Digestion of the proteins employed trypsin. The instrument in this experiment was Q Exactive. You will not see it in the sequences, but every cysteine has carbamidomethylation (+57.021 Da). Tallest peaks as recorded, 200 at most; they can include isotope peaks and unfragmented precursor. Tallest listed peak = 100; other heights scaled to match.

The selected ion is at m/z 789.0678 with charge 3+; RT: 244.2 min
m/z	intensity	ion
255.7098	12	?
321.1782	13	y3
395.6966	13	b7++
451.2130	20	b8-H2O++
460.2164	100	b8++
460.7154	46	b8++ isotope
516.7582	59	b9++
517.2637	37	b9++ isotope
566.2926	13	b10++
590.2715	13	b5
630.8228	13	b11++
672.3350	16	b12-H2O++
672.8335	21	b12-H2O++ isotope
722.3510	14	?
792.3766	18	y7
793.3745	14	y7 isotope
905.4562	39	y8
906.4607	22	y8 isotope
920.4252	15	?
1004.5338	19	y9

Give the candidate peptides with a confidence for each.
HLSDHLSELVETVLNDLESSK
Certainty: secure

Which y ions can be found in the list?
y3, y7, y8 and y9.

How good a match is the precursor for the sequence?
Calculated m/z 789.0676 implies an error of +0.3 ppm.